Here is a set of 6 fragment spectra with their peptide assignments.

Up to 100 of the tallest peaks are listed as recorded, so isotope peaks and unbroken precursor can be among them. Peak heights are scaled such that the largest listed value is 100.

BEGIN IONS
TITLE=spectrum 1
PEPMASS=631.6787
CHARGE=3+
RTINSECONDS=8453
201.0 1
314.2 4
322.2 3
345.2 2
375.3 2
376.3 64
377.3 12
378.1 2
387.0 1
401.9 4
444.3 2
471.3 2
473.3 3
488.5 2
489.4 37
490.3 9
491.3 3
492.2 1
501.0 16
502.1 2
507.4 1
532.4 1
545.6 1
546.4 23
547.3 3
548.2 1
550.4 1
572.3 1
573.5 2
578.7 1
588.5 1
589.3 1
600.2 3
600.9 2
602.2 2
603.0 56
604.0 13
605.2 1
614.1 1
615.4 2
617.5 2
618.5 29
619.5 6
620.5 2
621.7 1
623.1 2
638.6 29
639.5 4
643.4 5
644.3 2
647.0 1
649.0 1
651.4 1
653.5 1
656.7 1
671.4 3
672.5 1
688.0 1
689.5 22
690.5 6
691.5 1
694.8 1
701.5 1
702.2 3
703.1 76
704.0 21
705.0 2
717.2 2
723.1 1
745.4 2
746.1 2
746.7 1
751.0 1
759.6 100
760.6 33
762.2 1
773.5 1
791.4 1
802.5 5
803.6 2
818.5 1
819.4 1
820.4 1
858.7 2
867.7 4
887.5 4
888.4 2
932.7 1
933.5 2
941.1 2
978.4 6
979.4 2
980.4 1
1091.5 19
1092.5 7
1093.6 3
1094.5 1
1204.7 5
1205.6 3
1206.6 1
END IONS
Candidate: [TMT6plex]-DLNMDC[Carbamidomethyl]IIAEIK[TMT6plex] (high, 99%)
Fragment matches:
b1 345.2
y1 376.3
y1 isotope 377.3
y5^2+ 401.9
y2 489.4
y2 isotope 490.3
b7^2+ 546.4
b8^2+ 603.0
y3 618.5
y3 isotope 619.5
b9^2+ 638.6
y4-18 671.4
y4-18 isotope 672.5
y4 689.5
y4 isotope 690.5
b10^2+ 703.1
b11^2+ 759.6
y5 802.5
y5 isotope 803.6
b6 978.4
b6 isotope 979.4
b7 1091.5
b7 isotope 1092.5
b8 1204.7
b8 isotope 1205.6

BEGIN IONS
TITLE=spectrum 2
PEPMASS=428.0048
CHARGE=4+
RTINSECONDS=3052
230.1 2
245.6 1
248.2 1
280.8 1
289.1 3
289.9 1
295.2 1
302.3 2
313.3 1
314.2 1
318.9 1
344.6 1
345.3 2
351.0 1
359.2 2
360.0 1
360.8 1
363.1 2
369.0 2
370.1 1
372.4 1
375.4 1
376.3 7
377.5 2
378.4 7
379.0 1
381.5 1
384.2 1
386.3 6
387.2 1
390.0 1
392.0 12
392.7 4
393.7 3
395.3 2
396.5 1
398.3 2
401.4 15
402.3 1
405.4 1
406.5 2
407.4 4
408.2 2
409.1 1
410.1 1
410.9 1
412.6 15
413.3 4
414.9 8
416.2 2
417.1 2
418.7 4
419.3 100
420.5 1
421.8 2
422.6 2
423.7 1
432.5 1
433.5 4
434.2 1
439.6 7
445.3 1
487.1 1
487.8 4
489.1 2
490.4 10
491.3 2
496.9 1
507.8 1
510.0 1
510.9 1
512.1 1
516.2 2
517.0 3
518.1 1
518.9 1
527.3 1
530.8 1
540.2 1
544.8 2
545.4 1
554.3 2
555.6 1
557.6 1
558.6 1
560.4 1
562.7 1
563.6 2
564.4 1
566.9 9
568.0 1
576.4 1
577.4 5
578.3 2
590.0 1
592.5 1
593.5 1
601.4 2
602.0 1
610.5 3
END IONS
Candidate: [TMT6plex]-K[TMT6plex]VC[Carbamidomethyl]QGTSNK[TMT6plex] (fairly high, 90%)
Fragment matches:
y1 376.3
y1 isotope 377.5
y2 490.4
y2 isotope 491.3
b6^2+ 566.9
y3 577.4
y3 isotope 578.3

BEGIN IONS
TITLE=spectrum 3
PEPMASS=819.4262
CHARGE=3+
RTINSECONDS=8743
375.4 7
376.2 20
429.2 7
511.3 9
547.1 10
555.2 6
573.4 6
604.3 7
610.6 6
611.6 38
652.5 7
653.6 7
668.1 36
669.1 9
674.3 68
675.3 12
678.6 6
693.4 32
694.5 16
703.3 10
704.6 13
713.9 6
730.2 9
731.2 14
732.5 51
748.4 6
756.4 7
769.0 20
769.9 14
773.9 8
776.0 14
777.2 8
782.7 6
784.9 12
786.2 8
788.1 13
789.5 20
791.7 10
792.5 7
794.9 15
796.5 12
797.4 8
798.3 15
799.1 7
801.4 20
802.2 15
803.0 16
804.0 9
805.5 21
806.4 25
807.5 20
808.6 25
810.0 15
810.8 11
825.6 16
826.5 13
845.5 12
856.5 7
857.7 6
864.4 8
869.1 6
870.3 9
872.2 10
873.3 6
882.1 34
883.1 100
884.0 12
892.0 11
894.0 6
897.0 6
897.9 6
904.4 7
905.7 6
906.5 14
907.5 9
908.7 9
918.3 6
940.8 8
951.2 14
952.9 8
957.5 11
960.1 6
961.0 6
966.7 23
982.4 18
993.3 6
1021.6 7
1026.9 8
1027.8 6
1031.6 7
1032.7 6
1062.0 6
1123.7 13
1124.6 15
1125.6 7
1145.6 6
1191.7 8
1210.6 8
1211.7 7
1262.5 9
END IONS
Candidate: [TMT6plex]-ELPPELLAEIESTMPLC[Carbamidomethyl]ER (fairly high, 90%)
Fragment matches:
b9^2+ 611.6
b10^2+ 668.1
y5 674.3
y5 isotope 675.3
b11^2+ 732.5
b12^2+ 776.0
y6 805.5
b14-18^2+ 883.1
b14^2+ 892.0
y7 906.5
y7 isotope 907.5
b6 908.7
b7 1021.6

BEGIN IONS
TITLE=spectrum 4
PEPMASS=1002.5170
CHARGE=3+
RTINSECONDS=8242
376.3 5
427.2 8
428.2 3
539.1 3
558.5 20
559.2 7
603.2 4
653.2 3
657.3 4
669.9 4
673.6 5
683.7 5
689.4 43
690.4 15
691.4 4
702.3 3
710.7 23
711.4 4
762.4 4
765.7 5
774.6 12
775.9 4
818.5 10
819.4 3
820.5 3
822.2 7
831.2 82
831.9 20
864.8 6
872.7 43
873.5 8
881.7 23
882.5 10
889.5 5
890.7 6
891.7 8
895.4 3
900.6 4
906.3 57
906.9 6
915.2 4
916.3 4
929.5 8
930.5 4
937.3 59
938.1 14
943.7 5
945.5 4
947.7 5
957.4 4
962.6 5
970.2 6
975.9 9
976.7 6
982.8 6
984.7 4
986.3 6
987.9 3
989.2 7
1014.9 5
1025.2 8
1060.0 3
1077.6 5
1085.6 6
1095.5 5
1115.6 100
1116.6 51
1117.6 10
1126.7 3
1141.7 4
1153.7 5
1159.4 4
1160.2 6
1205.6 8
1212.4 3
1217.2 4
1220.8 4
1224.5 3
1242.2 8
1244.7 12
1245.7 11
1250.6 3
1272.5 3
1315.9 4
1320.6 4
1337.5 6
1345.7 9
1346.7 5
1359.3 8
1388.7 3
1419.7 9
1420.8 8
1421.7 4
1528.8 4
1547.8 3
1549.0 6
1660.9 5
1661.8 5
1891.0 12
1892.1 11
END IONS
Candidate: [TMT6plex]-QGSSLNLFEDVQITEPEAEPESK[TMT6plex] (high, 99%)
Fragment matches:
y1 376.3
y8^2+ 558.5
y4 689.4
y4 isotope 690.4
b11^2+ 710.7
b12^2+ 774.6
y5 818.5
y5 isotope 819.4
b13^2+ 831.2
b14-18^2+ 872.7
b14^2+ 881.7
y6 889.5
b7 929.5
b7 isotope 930.5
b15-18^2+ 937.3
y17^2+ 1095.5
y8 1115.6
y8 isotope 1116.6
b9 1205.6
y9 1244.7
y9 isotope 1245.7
y10 1345.7
y10 isotope 1346.7
b11 1419.7
b11 isotope 1420.8
b12 1547.8
b13 1660.9
b13 isotope 1661.8
b15 1891.0
b15 isotope 1892.1

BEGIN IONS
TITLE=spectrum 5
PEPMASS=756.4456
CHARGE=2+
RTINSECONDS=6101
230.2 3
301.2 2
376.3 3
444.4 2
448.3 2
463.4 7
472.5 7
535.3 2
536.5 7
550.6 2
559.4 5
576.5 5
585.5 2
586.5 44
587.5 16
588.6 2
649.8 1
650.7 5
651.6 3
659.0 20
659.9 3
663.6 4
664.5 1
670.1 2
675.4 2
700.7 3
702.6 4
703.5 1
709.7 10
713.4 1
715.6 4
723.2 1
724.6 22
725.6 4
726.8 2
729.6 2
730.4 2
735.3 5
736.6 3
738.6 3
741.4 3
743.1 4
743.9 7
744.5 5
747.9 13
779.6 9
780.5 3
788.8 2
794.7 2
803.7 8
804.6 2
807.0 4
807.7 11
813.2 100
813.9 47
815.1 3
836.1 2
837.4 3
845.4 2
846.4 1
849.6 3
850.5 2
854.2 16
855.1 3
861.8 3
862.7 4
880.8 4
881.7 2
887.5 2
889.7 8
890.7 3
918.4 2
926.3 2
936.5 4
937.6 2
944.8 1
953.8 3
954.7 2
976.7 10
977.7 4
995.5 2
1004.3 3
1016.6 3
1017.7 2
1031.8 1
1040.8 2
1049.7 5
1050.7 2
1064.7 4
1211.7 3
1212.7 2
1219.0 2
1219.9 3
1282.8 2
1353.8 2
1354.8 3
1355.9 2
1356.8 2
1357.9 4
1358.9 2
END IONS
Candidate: [TMT6plex]-AFSQSSVLSK[TMT6plex] (fairly high, 90%)
Fragment matches:
y1 376.3
b2 448.3
y2 463.4
b3 535.3
y3-17 559.4
y3 576.5
y4 675.4
y5-18 744.5
b6 837.4
y6 849.6
y6 isotope 850.5
b7 936.5
b7 isotope 937.6
b8 1049.7
b8 isotope 1050.7
y8 1064.7
y9 1211.7
y9 isotope 1212.7

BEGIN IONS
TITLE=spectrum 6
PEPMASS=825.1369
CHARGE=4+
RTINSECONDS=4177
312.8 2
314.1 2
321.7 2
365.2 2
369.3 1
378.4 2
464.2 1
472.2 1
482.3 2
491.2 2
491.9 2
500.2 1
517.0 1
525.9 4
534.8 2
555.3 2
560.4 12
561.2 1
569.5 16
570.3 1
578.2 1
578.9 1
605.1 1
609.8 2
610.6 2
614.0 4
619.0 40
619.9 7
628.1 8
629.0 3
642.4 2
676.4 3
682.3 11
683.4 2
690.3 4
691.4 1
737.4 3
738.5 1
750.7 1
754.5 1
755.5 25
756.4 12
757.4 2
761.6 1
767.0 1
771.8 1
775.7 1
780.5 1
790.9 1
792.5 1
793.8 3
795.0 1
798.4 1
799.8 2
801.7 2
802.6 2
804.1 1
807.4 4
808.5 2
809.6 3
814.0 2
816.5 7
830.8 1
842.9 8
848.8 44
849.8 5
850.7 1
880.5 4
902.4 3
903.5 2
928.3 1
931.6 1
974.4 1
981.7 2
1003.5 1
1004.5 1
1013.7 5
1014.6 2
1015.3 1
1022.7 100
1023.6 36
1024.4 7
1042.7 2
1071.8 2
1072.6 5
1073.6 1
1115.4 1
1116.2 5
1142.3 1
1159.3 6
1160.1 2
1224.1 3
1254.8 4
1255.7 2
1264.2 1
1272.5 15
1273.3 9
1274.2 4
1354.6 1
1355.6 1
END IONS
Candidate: [TMT6plex]-TSHSLPESSVPSTVGC[Carbamidomethyl]SSQHTPDQANSDR (high, 99%)
Fragment matches:
b4^2+ 321.7
b5^2+ 378.4
b9-18^2+ 569.5
b10-18^2+ 619.0
b10^2+ 628.1
y19^3+ 682.3
y6 690.3
y6 isotope 691.4
b5-18 737.4
b5-18 isotope 738.5
b5 755.5
b5 isotope 756.4
b15^2+ or y24^3+ 848.8
y8 902.4
y8 isotope 903.5
b7 981.7
y19^2+ 1022.7
y22^2+ 1159.3
b10 1254.8
b10 isotope 1255.7
y24^2+ 1272.5

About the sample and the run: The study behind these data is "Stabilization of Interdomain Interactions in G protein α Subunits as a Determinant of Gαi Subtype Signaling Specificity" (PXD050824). The sample was sourced from Homo sapiens. The digest was prepared with trypsin. Spectra were recorded on Orbitrap Fusion using CID fragmentation. MS2 resolution: low (0.5 m/z tolerance).